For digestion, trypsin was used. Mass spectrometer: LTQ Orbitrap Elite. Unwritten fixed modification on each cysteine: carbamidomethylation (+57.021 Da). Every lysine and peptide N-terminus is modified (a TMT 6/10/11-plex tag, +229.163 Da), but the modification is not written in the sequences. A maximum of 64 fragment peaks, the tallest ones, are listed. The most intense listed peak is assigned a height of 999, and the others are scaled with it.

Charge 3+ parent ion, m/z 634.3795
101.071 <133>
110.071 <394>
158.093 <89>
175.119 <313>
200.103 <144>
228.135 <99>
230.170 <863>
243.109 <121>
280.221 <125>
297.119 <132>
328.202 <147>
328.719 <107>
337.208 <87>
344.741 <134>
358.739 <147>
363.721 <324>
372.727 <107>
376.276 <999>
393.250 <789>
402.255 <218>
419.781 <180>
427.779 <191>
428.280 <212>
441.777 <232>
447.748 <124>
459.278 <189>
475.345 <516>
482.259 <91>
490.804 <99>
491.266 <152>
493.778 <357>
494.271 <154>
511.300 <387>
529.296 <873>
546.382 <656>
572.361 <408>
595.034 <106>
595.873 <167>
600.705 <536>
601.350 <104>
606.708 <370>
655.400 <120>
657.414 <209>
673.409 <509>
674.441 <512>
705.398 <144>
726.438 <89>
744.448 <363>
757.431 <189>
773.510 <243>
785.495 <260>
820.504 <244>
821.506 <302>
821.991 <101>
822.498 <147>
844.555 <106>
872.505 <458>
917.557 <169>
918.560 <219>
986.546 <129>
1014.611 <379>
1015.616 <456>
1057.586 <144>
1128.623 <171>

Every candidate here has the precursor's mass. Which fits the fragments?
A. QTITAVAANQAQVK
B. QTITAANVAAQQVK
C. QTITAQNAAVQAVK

Choice C, QTITAQNAAVQAVK.

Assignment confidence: near certain
Peak assignments: immonium Q (101.07); cleaved tag (230.17); y1 (376.28); b2 (459.28); y2 (475.35); y3 (546.38); b3 (572.36); b4-18 (655.40); y4-17 (657.41); b4 (673.41); y4 (674.44); b5-18 (726.44); b5 (744.45); y5 (773.51); y6 (844.56); b6 (872.51); b7 (986.55); b8 (1057.59); b9 (1128.62)